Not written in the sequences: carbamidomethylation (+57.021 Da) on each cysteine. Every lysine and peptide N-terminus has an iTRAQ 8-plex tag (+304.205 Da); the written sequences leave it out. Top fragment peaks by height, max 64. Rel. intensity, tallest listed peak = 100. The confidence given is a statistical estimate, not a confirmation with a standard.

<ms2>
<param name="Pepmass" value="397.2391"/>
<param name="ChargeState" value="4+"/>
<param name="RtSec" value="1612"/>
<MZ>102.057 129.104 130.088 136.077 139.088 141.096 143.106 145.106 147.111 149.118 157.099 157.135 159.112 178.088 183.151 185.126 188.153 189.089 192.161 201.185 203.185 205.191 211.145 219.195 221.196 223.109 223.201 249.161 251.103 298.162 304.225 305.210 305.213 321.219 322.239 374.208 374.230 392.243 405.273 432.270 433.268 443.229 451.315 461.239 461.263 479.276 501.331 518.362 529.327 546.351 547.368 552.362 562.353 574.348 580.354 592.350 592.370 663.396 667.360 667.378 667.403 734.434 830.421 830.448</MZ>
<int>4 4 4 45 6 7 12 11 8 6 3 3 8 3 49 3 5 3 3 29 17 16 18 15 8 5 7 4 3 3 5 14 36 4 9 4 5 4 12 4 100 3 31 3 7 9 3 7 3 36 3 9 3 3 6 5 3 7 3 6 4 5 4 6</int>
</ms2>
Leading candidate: QLPIYSEK
Assignment confidence: 99%
Error: -4.0 ppm
Share of listed intensity explained: 40%
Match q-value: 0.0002
Measured neutral mass: 1584.927 Da
Ions assigned: 136.077 [immonium Y] | 305.210 [intact tag] | 405.273 [a1] | 433.268 [b1] | 451.315 [y1] | 461.239 [int PIYS] | 518.362 [a2] | 529.327 [b2-NH3] | 546.351 [b2] | 562.353 [y2-H2O] | 580.354 [y2] | 667.378 [y3] | 830.448 [y4]

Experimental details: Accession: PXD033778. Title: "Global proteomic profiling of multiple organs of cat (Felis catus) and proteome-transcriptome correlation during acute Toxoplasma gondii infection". Origin (species): Felis catus. Sample details: time: 7 days post-infection. The digestion used trypsin. The instrument was TripleTOF 5600.